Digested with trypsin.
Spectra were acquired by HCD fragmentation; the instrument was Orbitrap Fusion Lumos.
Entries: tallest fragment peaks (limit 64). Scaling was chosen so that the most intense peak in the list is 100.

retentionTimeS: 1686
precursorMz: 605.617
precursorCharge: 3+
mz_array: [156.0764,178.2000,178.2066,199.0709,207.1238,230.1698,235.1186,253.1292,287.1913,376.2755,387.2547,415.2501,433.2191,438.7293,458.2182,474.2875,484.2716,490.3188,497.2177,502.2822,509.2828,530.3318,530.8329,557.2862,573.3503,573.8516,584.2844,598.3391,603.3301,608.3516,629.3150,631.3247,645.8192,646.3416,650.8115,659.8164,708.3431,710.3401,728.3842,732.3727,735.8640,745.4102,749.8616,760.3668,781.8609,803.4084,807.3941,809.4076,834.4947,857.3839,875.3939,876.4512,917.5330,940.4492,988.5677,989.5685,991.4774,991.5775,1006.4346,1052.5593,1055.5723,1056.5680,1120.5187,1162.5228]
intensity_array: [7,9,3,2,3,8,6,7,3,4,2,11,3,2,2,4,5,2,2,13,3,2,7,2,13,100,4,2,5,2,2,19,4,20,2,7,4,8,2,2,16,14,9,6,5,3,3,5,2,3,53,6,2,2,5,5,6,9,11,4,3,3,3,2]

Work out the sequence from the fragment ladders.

A neutral mass of 1813.829 Da follows from the precursor at m/z 605.617 with charge 3+.

The y ions, taken from the C-terminus, build up from water plus a proton (19.018):
y1 156.0764: +137.0586 = H
y2 253.1292: +97.0528 = P
y4 497.2177: +244.0885 = a gap, perhaps D + E, or M(+15.99) + P
y6 710.3401: +213.1224 = a gap, perhaps G + R, or N + V
y7 809.4076: +99.0675 = V
y8 940.4492: +131.0416 = M
Beyond the last y ion, up to the whole peptide (MH+): 874.39 = an unresolved gap

b series, reading in from the N-terminus, initial value a proton (1.007):
b1 287.1913: +286.1840 = G with the terminal +229.16
b2 415.2501: +128.0588 = Q
b3 502.2822: +87.0321 = S
b4 631.3247: +129.0425 = E
b5 760.3668: +129.0421 = E
b6 875.3939: +115.0271 = D
b7 1006.4346: +131.0407 = M
b 1162.5228: +156.0882 = a gap, perhaps R, or G + V

b 1162.5228 plus y 710.3401 differs from the neutral mass plus two protons by 57.02 = G
b 1162.5228 plus y 497.2177 differs from the neutral mass plus two protons by 156.10 = R

Partial sequence: (tmt)-GQSEEDMVGR<gap 244.0885>PH.

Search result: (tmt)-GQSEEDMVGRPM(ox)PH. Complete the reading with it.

244.0885 Da is PM(ox), whose residues add up to 244.088.
Calculated mass 1813.829 Da; observed 1813.829 Da.

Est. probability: 99%
Fragment ions: b6 875.3939, y6-CH4SO 646.3416, b4 631.3247, y7-CH4SO 745.4102, b3 502.2822, b2 415.2501, b7 1006.4346, cleaved tag 230.1698, y6 710.3401, y2 253.1292, b10++ 659.8164, y1 156.0764, b5 760.3668, y9-CH4SO 991.4774, y8-CH4SO 876.4512, y2-H2O 235.1186, y7 809.4076, a4 603.3301, b3-H2O 484.2716, b12++ 781.8609, precursor-CH4SO+++ 584.2844, a3 474.2875, b11++ 708.3431, y10-CH4SO 1120.5187, y4-CH4SO 433.2191, b6-H2O 857.3839, b1 287.1913, b9 1162.5228, a2 387.2547, y4 497.2177, a5 732.3727, y8 940.4492, internal GRPM(ox) 458.2182, b10-H2O++ 650.8115